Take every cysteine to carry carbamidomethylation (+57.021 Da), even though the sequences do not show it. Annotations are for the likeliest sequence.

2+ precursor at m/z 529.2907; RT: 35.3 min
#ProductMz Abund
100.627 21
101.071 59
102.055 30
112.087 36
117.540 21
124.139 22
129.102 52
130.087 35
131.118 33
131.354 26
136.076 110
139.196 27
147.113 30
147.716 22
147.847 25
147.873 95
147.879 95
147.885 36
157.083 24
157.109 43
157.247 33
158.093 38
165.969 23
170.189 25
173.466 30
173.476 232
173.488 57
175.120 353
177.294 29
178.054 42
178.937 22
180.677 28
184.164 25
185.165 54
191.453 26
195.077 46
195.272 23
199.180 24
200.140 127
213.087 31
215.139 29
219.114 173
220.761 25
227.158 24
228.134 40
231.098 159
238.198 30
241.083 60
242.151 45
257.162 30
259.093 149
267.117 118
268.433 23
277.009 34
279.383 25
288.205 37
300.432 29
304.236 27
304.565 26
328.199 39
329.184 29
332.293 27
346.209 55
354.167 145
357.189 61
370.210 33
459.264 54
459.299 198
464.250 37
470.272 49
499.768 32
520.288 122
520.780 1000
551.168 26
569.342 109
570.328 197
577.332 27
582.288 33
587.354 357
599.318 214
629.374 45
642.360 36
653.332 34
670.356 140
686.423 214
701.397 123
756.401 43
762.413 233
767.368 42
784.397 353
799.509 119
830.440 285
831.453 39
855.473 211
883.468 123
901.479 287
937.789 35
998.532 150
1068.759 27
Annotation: 102.055 (immonium E); 112.087 (immonium R-NH3); 157.109 (y1-H2O); 158.093 (y1-NH3); 175.120 (y1); 257.162 (y2-NH3); 357.189 (b3); 459.264 (y4); 470.272 (b4); 520.288 (precursor-H2O 2+); 520.780 (precursor-NH3 2+); 582.288 (b5-NH3); 599.318 (b5); 642.360 (a6); 653.332 (b6-NH3); 670.356 (b6); 701.397 (y6); 756.401 (a7); 767.368 (b7-NH3); 784.397 (b7); 830.440 (y7); 855.473 (a8); 883.468 (b8); 901.479 (y8)
Call: RAEIEANVR
Match confidence: 0.99
Alternative assignments: none found
Chemical formula: C43H76N16O15 | Explained intensity: 44% | From protein: Phosphoenolpyruvate synthase (DVU_1833, Q72B07)
Another precursor seems to contribute: EELVQLQAK (2+), giving 147.113 (y1); 259.093 (b2); 346.209 (y3); 587.354 (y5); 686.423 (y6); 799.509 (y7)

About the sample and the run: The specimen is from Nitratidesulfovibrio vulgaris str. Hildenborough. Sample details: strain: Hildenborough DSM 644; material: whole cell pellet; treatment: no sulfamethoxazole; dose: 0 µM; medium: hydrogen, acetate, sulfate; time: day 31, late stationary phase; extract: tryptic digest of crude extract. Protein digestion was performed with trypsin. Tandem mass spectra were obtained on Orbitrap Fusion by means of HCD fragmentation.